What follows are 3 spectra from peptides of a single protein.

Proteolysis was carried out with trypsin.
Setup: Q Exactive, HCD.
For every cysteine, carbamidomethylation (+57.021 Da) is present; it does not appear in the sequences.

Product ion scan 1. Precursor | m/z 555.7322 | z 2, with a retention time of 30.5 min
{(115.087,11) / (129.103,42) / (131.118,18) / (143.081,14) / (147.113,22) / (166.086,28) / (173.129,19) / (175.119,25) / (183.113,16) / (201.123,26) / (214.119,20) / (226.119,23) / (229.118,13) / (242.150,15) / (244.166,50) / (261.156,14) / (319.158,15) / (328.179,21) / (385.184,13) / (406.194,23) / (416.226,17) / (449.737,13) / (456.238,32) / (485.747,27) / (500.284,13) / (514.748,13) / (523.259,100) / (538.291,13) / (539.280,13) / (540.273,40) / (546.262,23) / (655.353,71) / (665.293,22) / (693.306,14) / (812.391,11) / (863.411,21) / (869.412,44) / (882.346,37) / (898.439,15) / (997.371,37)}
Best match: LDGCCVSGDK (very high)
Ions assigned: 147.113 (y1) | 406.194 (y4) | 665.293 (y6) | 882.346 (y8) | 997.371 (y9) | 229.118 (b2) | 129.103 (y1-H2O) | 201.123 (a2)

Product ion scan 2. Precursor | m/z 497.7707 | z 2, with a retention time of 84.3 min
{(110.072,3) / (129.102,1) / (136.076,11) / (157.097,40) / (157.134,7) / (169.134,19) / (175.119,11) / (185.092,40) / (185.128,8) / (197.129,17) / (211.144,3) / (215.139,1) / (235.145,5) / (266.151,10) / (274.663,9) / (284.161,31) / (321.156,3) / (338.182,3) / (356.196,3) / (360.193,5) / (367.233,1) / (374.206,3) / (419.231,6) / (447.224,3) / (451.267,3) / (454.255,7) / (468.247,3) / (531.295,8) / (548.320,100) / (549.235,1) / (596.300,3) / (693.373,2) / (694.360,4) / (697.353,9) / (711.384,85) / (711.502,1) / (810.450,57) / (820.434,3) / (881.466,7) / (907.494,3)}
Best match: SPVYPLYR (very high)
Ions assigned: 175.119 (y1) | 338.182 (y2) | 451.267 (y3) | 548.320 (y4) | 274.663 (y4^2) | 711.384 (y5) | 356.196 (y5^2) | 810.450 (y6) | 454.255 (y7^2) | 185.092 (b2) | 284.161 (b3) | 447.224 (b4) | 321.156 (y2-NH3) | 531.295 (y4-NH3) | 694.360 (y5-NH3) | 266.151 (b3-H2O) | 157.097 (a2) | 419.231 (a4) | 169.134 (int. PV-CO) | 197.129 (int. PV) | 211.144 (int. PL) | 360.193 (int. PVY) | 374.206 (int. YPL) | 136.076 (imm Y)

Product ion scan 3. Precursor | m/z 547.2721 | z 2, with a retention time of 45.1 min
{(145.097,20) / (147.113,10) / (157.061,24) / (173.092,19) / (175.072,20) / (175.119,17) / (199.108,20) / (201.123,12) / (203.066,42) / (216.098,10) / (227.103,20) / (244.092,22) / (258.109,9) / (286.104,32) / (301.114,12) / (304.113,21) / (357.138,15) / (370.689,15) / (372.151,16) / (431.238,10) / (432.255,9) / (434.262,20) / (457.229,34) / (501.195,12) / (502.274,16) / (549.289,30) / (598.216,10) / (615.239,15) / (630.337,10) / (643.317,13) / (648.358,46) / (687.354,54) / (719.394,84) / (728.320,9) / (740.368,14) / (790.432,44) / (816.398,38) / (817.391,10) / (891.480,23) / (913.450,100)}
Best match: SDTAAVDSSIK (very high)
Ions assigned: 147.113 (y1) | 434.262 (y4) | 549.289 (y5) | 648.358 (y6) | 719.394 (y7) | 790.432 (y8) | 891.480 (y9) | 203.066 (b2) | 304.113 (b3) | 286.104 (b3-H2O) | 357.138 (b4-H2O) | 175.072 (a2) | 145.097 (int. TA-CO) | 173.092 (int. TA) | 201.123 (int. SI)
Likely also present: NEGAENIPEGQAQQR/3 at m/z 547.59, with 175.119 (y1) | 244.092 (b2) | 301.114 (b3) | 372.151 (b4) | 431.238 (y3) | 501.195 (b5) | 502.274 (y4) | 615.239 (b6) | 630.337 (y5) | 687.354 (y6) | 728.320 (b7) | 816.398 (y7) | 913.450 (y8)

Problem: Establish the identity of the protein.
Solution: Protein zwilch (ZWILCH, A0A8V0YY18, Gallus gallus).

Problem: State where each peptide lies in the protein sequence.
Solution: SPVYPLYR (263-270), LDGCCVSGDK (313-322), SDTAAVDSSIK (330-340).

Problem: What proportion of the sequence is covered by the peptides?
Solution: Coverage: 29 of 596 residues, 5%.